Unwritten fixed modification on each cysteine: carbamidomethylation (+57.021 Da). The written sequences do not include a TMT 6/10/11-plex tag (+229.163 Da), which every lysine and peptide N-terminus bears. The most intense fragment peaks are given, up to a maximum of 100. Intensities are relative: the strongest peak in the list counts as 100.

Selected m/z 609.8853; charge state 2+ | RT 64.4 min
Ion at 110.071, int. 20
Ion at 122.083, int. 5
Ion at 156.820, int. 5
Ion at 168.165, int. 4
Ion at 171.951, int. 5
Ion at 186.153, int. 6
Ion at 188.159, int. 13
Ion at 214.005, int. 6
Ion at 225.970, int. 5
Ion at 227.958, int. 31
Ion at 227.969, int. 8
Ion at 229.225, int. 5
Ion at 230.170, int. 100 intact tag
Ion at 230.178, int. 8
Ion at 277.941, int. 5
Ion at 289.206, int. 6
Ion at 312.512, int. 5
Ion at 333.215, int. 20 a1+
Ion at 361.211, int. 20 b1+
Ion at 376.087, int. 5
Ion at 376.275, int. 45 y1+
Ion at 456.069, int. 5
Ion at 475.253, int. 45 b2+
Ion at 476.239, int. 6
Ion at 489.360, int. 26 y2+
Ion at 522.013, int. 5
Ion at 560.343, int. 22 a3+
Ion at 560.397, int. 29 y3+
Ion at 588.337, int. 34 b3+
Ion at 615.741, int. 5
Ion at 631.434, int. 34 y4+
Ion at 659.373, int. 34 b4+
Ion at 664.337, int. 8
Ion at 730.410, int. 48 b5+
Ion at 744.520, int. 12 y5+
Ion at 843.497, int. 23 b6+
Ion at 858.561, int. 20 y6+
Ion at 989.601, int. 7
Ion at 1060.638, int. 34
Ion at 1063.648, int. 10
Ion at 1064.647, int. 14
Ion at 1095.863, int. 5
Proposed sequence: MNLAAIK (99%)
Elemental formula: C49[13C]8H101N11[15N]2O13S
Theoretical neutral mass: 1217.7572 Da
Error: -0.9 ppm
Residues the ladder does not order: none

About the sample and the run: The sample originates from Drosophila melanogaster. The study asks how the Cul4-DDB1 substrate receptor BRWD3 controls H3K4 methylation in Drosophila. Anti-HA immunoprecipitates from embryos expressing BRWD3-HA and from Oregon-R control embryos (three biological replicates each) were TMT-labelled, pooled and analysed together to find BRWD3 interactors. Sample details: material: embryos; time: 18-24 h after egg laying; extract: anti-HA immunoprecipitation; mixed conditions: BRWD3-HA IP and Oregon-R control IP, 3 replicates each. Digestion: trypsin. The fragmentation method was HCD, and the measurements were made on Orbitrap Fusion.